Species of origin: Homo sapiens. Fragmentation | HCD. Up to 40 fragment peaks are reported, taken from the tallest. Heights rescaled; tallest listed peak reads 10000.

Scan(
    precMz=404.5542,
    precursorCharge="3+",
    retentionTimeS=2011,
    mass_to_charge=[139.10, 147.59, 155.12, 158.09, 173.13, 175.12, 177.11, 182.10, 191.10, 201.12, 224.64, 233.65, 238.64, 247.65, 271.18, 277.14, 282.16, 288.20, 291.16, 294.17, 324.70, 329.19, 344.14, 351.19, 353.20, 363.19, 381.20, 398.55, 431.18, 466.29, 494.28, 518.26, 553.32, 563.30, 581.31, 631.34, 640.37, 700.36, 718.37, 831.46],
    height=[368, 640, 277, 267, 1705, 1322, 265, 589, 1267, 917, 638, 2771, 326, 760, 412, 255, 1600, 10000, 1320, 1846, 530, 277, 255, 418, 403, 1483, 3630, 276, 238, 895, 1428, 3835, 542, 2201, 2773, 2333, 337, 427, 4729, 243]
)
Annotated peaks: 175.12 [y1 +R], 288.20 [y2 +I], 518.26 [y4 +DD], 631.34 [y5 +L], 718.37 [y6 +S], 831.46 [y7 +L], 294.17 [b2 +RH], 147.59 [b2++], 381.20 [b3 +S], 191.10 [b3++], 494.28 [b4 +L], 247.65 [b4++], 581.31 [b5 +S], 291.16 [b5++], 158.09 [y1-NH3], 271.18 [y2-NH3], 700.36 [y6-H2O], 277.14 [b2-NH3], 363.19 [b3-H2O], 182.10 [b3-H2O++], 238.64 [b4-H2O++], 563.30 [b5-H2O], 282.16 [b5-H2O++], 353.20 [a3], 466.29 [a4], 553.32 [a5], 398.55 [prec-H2O+++], 173.13 [SL-CO internal], 201.12 [SL internal], 344.14 [LDD internal], 431.18 [SLDD internal]
Interpretation: RHSLSLDDIR
Estimated probability: 0.99
Modifications: none; Theoretical neutral mass: 1210.6418 Da; Precursor mass error: -0.9 ppm; Explained intensity: 89%; Bond coverage: 7 of 9; Source protein: FERM domain-containing protein 6 (FRMD6, Q96NE9); Residues: 540-549; Species: Homo sapiens; Observed mass: 1210.641 Da